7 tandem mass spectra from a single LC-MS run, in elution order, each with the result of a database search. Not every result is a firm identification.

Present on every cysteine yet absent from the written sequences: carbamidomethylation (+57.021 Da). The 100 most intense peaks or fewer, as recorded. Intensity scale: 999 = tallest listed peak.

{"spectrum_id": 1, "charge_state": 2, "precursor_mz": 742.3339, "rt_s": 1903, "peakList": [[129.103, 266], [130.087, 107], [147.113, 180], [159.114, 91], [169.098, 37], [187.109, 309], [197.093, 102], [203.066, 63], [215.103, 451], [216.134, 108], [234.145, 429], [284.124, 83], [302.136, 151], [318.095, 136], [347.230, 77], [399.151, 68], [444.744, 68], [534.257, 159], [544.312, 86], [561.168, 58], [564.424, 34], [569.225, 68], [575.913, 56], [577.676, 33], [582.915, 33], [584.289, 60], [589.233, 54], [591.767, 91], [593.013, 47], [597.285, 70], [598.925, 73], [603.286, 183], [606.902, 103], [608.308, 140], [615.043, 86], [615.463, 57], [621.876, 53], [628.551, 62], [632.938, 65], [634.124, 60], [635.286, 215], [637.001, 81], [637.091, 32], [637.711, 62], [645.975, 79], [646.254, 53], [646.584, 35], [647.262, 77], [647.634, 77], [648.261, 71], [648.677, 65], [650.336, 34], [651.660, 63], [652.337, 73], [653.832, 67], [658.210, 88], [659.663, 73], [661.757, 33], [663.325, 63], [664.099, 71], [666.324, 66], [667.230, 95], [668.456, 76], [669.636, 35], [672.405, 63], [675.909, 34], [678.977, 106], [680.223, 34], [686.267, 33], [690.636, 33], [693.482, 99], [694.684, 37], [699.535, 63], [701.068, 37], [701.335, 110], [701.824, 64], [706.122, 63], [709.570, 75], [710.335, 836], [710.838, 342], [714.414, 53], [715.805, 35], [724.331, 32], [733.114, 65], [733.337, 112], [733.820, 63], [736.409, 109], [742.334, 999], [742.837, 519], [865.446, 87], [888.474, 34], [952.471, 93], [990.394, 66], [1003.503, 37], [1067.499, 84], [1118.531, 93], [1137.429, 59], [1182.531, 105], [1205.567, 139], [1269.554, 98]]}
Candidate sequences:
1. [Formyl]-SVSDDSEKNM[Oxidation]ISK | 65%
2. S[Formyl]VSDDSEKNM[Oxidation]ISK | 20%
The fragments leave the site open.
Precursor neutral mass: 1482.653 Da
Fragment assignments (top candidate): 147.113 = y1 +K, 234.145 = y2 +S, 347.230 = y3 +I, 608.308 = y5 +NM[Oxidation], 736.409 = y6 +K, 865.446 = y7 +E, 952.471 = y8 +S, 1067.499 = y9 +D, 534.257 = y9^2, 1182.531 = y10 +D, 591.767 = y10^2, 1269.554 = y11 +S, 635.286 = y11^2, 215.103 = b2 +[Formyl]-SV, 302.136 = b3 +S, 990.394 = b9, 1137.429 = b10 +M[Oxidation], 569.225 = b10^2, 129.103 = y1-18, 130.087 = y1-17, 216.134 = y2-18, 544.312 = y5-64, 672.405 = y6-64, 888.474 = y8-64, 1003.503 = y9-64, 1118.531 = y10-64, 1205.567 = y11-64, 603.286 = y11-64^2, 197.093 = b2-18, 284.124 = b3-18, 399.151 = b4-18, 187.109 = a2, 710.335 = precursor-64^2, 733.337 = precursor-18^2, 733.820 = precursor-17^2, 742.334 = precursor^2, 318.095 = internal SDD, 710.838 = precursor-64^2+i, 742.837 = precursor^2+i

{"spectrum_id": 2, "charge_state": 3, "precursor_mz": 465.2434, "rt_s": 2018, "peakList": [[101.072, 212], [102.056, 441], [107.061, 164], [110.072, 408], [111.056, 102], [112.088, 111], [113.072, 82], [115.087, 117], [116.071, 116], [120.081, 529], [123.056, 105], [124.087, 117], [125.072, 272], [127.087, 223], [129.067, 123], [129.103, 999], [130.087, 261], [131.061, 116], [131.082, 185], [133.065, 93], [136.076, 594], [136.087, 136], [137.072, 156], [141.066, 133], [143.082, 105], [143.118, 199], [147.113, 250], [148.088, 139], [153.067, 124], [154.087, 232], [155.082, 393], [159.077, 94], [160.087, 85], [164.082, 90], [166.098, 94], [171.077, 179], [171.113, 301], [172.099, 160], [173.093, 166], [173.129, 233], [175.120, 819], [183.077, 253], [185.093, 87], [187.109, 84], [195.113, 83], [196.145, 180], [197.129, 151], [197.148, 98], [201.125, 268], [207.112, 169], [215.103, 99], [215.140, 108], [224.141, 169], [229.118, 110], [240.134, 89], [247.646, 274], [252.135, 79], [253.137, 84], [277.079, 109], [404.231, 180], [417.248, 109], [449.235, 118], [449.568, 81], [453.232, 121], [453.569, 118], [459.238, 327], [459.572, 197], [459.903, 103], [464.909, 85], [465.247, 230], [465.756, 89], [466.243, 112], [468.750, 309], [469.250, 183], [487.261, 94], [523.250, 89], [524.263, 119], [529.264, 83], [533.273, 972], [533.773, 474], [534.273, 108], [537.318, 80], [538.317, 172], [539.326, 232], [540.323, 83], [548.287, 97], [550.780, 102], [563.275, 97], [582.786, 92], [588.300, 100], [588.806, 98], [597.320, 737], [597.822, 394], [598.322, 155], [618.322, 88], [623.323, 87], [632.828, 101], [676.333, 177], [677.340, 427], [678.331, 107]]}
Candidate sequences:
1. [Acetyl]-SAKEEIAEYRR | 75%
Precursor neutral mass: 1392.708 Da
Fragment assignments: 175.120 = y1 +R, 247.646 = y3^2 +YR, 623.323 = y4 +E, 404.231 = y6^2 +IA, 468.750 = y7^2 +E, 533.273 = y8^2 +E, 597.320 = y9^2 +K, 677.340 = y5-17, 524.263 = y8-18^2, 183.077 = b2-18, 523.250 = b9-18^2, 102.056 = a1, 173.093 = a2, 459.238 = precursor-18^3, 112.088 = R-17 immonium, 136.076 = Y immonium, 459.572 = precursor-18^3+i, 459.903 = precursor-18^3+2i, 469.250 = y7^2+i, 533.773 = y8^2+i, 534.273 = y8^2+2i, 597.822 = y9^2+i, 598.322 = y9^2+2i

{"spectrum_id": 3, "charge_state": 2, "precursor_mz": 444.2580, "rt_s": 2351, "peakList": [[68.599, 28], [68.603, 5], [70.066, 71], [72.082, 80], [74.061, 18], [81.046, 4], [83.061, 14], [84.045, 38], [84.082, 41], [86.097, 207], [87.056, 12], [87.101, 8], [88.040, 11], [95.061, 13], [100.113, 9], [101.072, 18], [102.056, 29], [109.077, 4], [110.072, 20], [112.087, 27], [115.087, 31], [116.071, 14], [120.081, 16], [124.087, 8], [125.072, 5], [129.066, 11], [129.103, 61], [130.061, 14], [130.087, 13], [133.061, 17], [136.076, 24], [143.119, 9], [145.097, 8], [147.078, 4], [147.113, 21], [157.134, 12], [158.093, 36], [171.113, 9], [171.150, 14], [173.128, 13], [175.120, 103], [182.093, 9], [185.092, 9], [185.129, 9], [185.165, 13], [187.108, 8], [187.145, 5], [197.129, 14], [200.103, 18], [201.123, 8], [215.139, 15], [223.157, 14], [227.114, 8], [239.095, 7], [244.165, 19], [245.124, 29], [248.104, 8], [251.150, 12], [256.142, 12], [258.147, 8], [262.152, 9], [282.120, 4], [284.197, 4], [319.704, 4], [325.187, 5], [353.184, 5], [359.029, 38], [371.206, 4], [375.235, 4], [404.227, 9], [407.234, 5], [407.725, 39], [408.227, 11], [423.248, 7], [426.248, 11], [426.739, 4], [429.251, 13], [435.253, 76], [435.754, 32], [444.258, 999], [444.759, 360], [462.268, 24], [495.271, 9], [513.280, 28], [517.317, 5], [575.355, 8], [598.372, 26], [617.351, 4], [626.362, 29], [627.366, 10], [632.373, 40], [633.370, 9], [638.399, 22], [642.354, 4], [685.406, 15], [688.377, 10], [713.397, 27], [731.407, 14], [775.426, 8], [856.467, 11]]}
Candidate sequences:
1. [Acetyl]-GRGLSLSR | 75%
Precursor neutral mass: 886.501 Da
Fragment assignments: 175.120 = y1 +R, 262.152 = y2 +S, 375.235 = y3 +L, 462.268 = y4 +S, 575.355 = y5 +L, 632.373 = y6 +G, 256.142 = b2 +[Acetyl]-GR, 426.248 = b4 +GL, 513.280 = b5 +S, 626.362 = b6 +L, 713.397 = b7 +S, 158.093 = y1-17, 245.124 = y2-17, 495.271 = b5-18, 598.372 = a6, 685.406 = a7, 435.253 = precursor-18^2, 444.258 = precursor^2, 258.147 = internal GLS, 86.097 = L/I immonium, 112.087 = R-17 immonium, 87.101 = L/I immonium+i, 435.754 = precursor-18^2+i, 444.759 = precursor^2+i, 627.366 = b6+i

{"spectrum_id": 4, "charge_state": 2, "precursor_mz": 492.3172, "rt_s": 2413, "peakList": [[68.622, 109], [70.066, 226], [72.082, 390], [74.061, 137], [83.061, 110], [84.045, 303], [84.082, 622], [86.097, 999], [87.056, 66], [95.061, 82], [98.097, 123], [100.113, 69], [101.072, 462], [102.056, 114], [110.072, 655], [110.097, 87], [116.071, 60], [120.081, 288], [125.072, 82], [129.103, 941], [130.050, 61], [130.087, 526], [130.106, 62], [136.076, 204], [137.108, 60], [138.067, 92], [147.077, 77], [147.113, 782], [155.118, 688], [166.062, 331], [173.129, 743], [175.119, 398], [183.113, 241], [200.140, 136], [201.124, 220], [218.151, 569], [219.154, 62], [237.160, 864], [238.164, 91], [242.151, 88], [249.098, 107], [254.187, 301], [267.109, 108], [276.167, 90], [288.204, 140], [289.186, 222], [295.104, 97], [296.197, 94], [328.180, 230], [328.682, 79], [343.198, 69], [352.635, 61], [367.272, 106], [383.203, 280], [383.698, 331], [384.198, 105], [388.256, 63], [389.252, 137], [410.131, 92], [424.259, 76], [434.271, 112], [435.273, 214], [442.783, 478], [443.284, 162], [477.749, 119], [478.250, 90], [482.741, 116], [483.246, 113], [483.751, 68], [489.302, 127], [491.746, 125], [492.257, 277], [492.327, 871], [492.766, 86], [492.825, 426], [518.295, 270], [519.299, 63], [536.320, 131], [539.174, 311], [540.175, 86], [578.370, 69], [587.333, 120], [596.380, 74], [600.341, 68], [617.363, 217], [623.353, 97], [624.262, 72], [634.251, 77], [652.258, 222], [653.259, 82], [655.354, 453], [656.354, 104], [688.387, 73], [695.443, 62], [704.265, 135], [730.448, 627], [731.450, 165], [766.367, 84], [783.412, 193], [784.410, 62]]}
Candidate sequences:
1. [Delta:H(2)C(2)]-VKIQTVAAK | 85%
Precursor neutral mass: 982.620 Da
Fragment assignments: 147.113 = y1 +K, 218.151 = y2 +A, 289.186 = y3 +A, 388.256 = y4 +V, 489.302 = y5 +T, 617.363 = y6 +Q, 730.448 = y7 +I, 254.187 = b2 +[Delta:H(2)C(2)]-VK, 367.272 = b3 +I, 596.380 = b5 +QT, 695.443 = b6 +V, 129.103 = y1-18, 130.087 = y1-17, 200.140 = y2-18, 201.124 = y2-17, 600.341 = y6-17, 237.160 = b2-17, 578.370 = b5-18, 98.097 = a1, 242.151 = internal VAA, 343.198 = internal IQT, 72.082 = V immonium, 74.061 = T immonium, 84.045 = Q-17 immonium, 84.082 = K-17 immonium, 86.097 = L/I immonium, 101.072 = Q immonium, 130.106 = y1-18+i, 219.154 = y2+i, 238.164 = b2-17+i, 731.450 = y7+i

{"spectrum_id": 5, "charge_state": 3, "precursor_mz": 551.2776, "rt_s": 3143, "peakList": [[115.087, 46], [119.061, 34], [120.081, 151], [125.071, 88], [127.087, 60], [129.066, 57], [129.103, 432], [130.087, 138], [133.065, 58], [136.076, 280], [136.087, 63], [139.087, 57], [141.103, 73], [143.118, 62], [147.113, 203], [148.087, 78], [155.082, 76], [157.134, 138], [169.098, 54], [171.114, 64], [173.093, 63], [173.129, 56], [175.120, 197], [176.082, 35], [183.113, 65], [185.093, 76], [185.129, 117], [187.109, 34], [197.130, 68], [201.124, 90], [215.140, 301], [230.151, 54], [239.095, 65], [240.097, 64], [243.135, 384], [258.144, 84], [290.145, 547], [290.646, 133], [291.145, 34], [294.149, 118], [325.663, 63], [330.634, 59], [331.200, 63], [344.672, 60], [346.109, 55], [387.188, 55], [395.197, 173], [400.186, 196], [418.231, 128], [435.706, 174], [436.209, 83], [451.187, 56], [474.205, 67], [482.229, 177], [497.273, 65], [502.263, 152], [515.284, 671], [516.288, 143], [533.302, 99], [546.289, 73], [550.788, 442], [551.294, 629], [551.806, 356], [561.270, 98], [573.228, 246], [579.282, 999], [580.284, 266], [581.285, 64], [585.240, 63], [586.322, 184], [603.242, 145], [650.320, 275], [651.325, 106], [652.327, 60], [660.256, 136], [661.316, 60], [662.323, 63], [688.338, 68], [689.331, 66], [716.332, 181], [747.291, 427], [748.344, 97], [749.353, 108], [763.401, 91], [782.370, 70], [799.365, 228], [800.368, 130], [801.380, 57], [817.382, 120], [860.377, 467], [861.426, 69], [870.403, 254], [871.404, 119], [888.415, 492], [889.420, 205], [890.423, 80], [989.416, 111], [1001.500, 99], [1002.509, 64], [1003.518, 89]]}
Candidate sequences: not identified
Precursor neutral mass: 1650.811 Da

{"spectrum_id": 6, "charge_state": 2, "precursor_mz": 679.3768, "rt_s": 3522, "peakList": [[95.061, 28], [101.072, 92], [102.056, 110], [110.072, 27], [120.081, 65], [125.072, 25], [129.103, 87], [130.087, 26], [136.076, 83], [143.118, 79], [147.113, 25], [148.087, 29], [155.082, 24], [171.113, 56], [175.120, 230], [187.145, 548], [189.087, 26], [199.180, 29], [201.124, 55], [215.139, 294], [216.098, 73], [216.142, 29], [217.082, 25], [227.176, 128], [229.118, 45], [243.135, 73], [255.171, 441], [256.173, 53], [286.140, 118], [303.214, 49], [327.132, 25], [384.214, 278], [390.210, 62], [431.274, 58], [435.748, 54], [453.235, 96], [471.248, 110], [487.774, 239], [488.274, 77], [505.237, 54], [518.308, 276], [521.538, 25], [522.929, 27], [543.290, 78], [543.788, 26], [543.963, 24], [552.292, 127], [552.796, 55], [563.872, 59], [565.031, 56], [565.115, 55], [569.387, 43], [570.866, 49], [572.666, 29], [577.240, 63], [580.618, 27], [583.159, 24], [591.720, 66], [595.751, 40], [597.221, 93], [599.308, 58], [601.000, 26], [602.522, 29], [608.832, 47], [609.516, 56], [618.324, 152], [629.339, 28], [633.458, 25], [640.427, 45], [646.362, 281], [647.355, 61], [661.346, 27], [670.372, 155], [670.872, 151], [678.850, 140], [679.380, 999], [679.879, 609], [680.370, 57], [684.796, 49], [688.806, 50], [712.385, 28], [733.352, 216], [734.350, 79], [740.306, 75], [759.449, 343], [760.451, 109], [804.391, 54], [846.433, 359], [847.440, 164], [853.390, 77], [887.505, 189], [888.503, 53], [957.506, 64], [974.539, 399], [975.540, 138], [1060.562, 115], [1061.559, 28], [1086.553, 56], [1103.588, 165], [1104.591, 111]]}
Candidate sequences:
1. [Formyl]-LLESQLQSQKR | 90%
Elemental formula: C57H100N18O20 | Precursor neutral mass: 1356.739 Da
Fragment assignments: 175.120 = y1 +R, 303.214 = y2 +K, 431.274 = y3 +Q, 518.308 = y4 +S, 646.362 = y5 +Q, 759.449 = y6 +L, 887.505 = y7 +Q, 974.539 = y8 +S, 487.774 = y8^2, 1103.588 = y9 +E, 552.292 = y9^2, 608.832 = y10^2 +L, 255.171 = b2 +[Formyl]-LL, 384.214 = b3 +E, 471.248 = b4 +S, 599.308 = b5 +Q, 712.385 = b6 +L, 629.339 = y5-17, 435.748 = y7-17^2, 957.506 = y8-17, 1086.553 = y9-17, 543.290 = y9-18^2, 453.235 = b4-18, 227.176 = a2, 670.372 = precursor-18^2, 679.380 = precursor^2, 189.087 = internal ES-28, 215.139 = internal LE-28, 216.098 = internal SQ, 217.082 = internal ES, 243.135 = internal LE, 101.072 = Q immonium, 102.056 = E immonium, 216.142 = internal LE-28+i, 256.173 = b2+i, 488.274 = y8^2+i, 543.788 = y9-18^2+i, 552.796 = y9^2+i, 670.872 = precursor-18^2+i, 679.879 = precursor^2+i, 760.451 = y6+i, 888.503 = y7+i, 975.540 = y8+i, 1104.591 = y9+i

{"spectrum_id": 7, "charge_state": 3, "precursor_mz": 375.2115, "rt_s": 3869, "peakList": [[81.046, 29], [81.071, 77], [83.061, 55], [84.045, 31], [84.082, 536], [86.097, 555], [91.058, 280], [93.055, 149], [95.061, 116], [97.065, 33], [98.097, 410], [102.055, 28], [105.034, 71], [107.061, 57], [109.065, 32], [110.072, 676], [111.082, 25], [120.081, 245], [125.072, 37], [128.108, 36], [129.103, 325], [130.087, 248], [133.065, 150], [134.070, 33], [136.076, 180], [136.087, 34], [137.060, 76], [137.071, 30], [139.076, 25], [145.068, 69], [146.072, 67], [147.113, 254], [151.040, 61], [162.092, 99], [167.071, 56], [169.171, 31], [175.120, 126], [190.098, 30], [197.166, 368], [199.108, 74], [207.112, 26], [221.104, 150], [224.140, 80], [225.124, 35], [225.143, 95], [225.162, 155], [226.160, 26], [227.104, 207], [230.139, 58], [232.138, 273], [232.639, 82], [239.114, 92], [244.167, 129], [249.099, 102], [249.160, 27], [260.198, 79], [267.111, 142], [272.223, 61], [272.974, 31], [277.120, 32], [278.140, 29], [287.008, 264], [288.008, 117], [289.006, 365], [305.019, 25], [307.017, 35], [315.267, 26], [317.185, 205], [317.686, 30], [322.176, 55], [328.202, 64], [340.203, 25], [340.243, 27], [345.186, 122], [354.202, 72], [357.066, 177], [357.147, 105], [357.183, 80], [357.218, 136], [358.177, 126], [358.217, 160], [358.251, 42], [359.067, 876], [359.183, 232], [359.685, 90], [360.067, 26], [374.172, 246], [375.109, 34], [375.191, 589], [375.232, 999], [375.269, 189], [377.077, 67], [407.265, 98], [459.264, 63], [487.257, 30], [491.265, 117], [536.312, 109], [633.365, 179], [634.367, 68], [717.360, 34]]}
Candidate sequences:
1. [Delta:H(2)C(2)]-VVEHPEFLK | 80%
Precursor neutral mass: 1122.613 Da
Fragment assignments: 147.113 = y1 +K, 260.198 = y2 +L, 407.265 = y3 +F, 536.312 = y4 +E, 633.365 = y5 +P, 317.185 = y5^2, 225.162 = b2 +[Delta:H(2)C(2)]-VV, 354.202 = b3 +E, 491.265 = b4 +H, 717.360 = b6 +PE, 359.183 = b6^2, 129.103 = y1-18, 130.087 = y1-17, 98.097 = a1, 197.166 = a2, 374.172 = internal PEF, 487.257 = internal PEFL, 84.045 = E-18 immonium, 84.082 = K-17 immonium, 86.097 = L/I immonium, 102.055 = E immonium, 110.072 = H immonium, 120.081 = F immonium, 317.686 = y5^2+i, 359.685 = b6^2+i, 634.367 = y5+i

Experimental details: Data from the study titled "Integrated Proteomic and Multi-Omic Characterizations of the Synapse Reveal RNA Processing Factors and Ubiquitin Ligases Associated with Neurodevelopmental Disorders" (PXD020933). Species listed for the study: Homo sapiens and Mus musculus. Conditions of this sample: material: cortex; genotype: wild type; treatment: immunoprecipitation with anti-CUL3; time: adult; extract: immunoprecipitate. Enzymatic digestion was performed using trypsin. Data were collected with HCD fragmentation on Q Exactive.